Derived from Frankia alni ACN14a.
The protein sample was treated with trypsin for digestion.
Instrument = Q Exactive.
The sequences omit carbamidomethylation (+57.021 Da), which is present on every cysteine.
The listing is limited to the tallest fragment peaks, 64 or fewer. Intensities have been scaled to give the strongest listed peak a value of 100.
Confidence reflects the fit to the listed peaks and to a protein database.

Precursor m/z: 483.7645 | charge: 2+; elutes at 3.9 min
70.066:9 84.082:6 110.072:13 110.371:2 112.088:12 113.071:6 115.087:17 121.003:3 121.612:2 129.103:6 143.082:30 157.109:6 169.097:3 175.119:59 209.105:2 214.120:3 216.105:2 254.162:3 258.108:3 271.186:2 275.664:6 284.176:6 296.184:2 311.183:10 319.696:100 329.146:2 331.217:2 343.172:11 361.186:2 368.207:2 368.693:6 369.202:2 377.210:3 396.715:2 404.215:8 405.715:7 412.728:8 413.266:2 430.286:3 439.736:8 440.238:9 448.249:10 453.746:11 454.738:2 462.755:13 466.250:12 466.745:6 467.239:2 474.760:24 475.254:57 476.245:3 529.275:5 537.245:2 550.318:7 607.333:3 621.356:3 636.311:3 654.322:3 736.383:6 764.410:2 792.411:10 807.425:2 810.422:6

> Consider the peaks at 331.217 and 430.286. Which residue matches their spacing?
The gap is 99.069, which matches valine (V), residue mass 99.068.

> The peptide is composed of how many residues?
A total of 9 residues.

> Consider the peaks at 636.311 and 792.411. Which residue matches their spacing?
It works out to 156.100, which fits arginine (R) (residue mass 156.101).

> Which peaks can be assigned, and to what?
175.119 [y1], 331.217 [y2], 430.286 [y3], 284.176 [y4++], 319.696 [y5++], 377.210 [y6++], 412.728 [y7++], 448.249 [y8++], 143.082 [b2], 214.120 [b3], 329.146 [b4], 537.245 [b6], 636.311 [b7], 792.411 [b8], 396.715 [b8++], 157.109 [y1-H2O], 413.266 [y3-NH3], 550.318 [y4-NH3], 275.664 [y4-NH3++], 621.356 [y5-NH3], 311.183 [y5-NH3++], 736.383 [y6-NH3], 368.207 [y6-H2O++], 368.693 [y6-NH3++], 807.425 [y7-NH3], 404.215 [y7-NH3++], 439.736 [y8-NH3++], 115.087 [a2], 474.760 [precursor-H2O++], 475.254 [precursor-NH3++], 209.105 [int(AH)], 258.108 [int(AAD)], 110.072 [immonium H], 112.088 [immonium R-NH3]

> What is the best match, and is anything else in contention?
  AAADAHVRR	99%

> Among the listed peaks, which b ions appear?
b2, b3, b4, b6, b7 and b8.

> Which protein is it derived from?
Carnitine O-acetyltransferase (FRAAL1805, Q0RPS4), residues 485 to 493.